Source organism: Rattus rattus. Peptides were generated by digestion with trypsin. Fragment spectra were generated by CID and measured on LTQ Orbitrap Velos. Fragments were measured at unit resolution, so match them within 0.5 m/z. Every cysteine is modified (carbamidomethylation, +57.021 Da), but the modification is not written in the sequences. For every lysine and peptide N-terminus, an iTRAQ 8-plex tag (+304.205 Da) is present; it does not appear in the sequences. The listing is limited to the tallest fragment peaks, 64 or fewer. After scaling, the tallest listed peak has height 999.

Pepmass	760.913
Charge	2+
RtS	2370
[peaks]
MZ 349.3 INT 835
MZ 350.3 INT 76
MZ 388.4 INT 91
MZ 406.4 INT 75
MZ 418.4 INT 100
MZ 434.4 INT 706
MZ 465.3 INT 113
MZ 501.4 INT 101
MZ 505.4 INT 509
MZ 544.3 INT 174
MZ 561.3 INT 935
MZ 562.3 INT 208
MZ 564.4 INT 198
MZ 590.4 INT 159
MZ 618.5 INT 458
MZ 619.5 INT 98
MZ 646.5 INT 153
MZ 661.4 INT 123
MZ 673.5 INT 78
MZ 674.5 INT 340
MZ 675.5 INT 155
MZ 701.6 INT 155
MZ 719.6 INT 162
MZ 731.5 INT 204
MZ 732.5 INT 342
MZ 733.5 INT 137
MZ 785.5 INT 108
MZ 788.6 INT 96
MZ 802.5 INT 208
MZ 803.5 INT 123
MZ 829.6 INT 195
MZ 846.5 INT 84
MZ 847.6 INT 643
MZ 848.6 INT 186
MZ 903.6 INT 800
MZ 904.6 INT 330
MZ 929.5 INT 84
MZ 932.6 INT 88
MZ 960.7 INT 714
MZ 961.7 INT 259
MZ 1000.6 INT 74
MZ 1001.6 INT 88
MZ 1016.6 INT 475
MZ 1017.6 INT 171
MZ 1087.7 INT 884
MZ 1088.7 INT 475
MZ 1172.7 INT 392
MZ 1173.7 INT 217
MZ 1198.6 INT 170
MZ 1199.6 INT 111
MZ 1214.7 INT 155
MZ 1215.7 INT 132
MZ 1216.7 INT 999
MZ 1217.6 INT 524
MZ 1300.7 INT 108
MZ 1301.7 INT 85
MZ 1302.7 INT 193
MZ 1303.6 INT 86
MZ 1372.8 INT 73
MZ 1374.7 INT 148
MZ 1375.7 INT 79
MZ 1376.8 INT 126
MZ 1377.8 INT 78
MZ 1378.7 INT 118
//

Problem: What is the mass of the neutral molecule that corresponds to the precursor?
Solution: The calculation (m/z − 1.00728) × 2 returns 1519.811 Da.

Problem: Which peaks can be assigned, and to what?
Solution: {"349.3": "y3", "561.3": "y5", "674.5": "y6", "802.5": "y7", "903.6": "y8", "1016.6": "y9", "1087.7": "y10", "434.4": "b1", "505.4": "b2", "618.5": "b3", "719.6": "b4", "847.6": "b5", "960.7": "b6", "1172.7": "b8", "701.6": "b4-H2O", "829.6": "b5-H2O", "406.4": "a1", "590.4": "a3", "932.6": "a6", "544.3": "y5-NH3 or y10²⁺", "350.3": "y3+i", "562.3": "y5+i", "619.5": "b3+i", "675.5": "y6+i", "803.5": "y7+i", "848.6": "b5+i", "904.6": "y8+i", "961.7": "b6+i", "1017.6": "y9+i", "1088.7": "y10+i", "1173.7": "b8+i"}

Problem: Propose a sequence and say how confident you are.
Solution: EALTQIPDSSR (99%)

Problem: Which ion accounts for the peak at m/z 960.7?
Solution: The peak at m/z 960.7 is b6: the first 6 residues (EALTQI), charge 1+.

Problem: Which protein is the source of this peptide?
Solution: Nucleoporin 160 (Nup160, D3ZBL6, Rattus norvegicus), residues 989 to 999.

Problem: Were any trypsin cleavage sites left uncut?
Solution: No.